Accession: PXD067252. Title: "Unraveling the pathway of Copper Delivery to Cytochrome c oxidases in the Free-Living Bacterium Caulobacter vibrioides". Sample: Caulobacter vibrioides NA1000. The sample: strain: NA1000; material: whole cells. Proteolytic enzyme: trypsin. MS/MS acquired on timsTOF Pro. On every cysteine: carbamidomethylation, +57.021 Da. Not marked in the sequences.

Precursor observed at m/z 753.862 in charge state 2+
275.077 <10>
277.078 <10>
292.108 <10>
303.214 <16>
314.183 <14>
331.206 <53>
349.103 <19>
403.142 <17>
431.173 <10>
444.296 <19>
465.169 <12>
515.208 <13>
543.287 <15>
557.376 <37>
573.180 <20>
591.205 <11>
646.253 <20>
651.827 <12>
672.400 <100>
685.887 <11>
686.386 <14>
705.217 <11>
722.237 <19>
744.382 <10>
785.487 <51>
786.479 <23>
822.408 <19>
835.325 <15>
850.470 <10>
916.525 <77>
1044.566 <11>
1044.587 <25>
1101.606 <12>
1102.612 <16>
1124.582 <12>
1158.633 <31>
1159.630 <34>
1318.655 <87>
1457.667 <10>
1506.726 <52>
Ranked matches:
#1 GMCGGQMIDLLGVR - 0.99
Monoisotopic mass: 1505.7153 Da; Cleavages seen: 10 of 13; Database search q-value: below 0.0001; Protein: Dimethylallyltransferase/geranyltranstransferase (CCNA_02150, A0A0H3C9P5); Location: 153-166; Protein's organism: Caulobacter vibrioides; Order not shown by the fragments: G1-M2, G12-R14
Labelled peaks: 314.183 = y3-NH3; 331.206 = y3; 349.103 = b3; 403.142 = internal CGGQ; 444.296 = y4; 557.376 = y5; 573.180 = b6-H2O; 591.205 = b6; 672.400 = y6; 705.217 = b7-NH3; 722.237 = b7; 785.487 = y7; 835.325 = b8; 916.525 = y8; 1044.587 = y9; 1101.606 = y10; 1102.612 = y10 iso1; 1158.633 = y11; 1159.630 = y11 iso1; 1318.655 = y12; 1506.726 = precursor